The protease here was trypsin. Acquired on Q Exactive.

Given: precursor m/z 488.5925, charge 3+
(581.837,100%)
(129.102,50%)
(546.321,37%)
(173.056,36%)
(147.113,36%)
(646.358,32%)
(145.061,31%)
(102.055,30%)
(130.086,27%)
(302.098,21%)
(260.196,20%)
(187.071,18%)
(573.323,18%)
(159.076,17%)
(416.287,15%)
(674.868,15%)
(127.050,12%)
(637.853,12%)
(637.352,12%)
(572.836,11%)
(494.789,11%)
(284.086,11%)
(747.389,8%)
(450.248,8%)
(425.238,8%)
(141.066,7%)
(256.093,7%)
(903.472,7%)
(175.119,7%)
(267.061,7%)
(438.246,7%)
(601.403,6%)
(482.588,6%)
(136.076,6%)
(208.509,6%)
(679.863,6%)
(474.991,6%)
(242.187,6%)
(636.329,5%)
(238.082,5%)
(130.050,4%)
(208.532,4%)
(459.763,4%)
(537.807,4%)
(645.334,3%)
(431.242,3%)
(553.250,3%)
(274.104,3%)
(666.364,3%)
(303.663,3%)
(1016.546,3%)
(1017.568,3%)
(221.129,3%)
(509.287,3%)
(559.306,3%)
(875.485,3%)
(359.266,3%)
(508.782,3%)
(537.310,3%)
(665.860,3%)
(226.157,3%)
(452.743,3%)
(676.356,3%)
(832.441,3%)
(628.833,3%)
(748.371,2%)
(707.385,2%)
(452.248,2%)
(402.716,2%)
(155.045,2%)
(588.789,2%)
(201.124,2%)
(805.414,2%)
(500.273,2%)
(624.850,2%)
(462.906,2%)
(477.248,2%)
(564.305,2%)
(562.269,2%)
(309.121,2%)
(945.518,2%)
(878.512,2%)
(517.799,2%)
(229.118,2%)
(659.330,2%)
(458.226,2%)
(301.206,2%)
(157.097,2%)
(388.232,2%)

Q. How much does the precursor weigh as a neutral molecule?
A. 1462.756 Da, calculated as (m/z − 1.00728) × 3.

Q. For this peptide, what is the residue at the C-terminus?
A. That is lysine (K).

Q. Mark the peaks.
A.
102.055 immonium E
129.102 y1-18
130.086 y1-17
136.076 immonium Y
145.061 a2
147.113 y1
155.045 b2-18
157.097 int GV
159.076 int GE-28
173.056 b2
187.071 int GE
242.187 y2-18
260.196 y2
274.104 a3
284.086 b3-18
301.206 y6^2+
302.098 b3
359.266 y3
416.287 y4
431.242 y8-17^2+
450.248 y13^3+
482.588 parent-18^3+
537.807 y10-17^2+
546.321 y10^2+
553.250 b11^2+
573.323 y11-17^2+
581.837 y11^2+
601.403 y6
637.352 y12-18^2+
637.853 y12-17^2+
646.358 y12^2+
659.330 b13^2+
665.860 y13-18^2+
666.364 y13-17^2+
674.868 y13^2+
878.512 y8

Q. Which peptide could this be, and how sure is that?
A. {"DGEAGRYNGKGVLK": 0.99}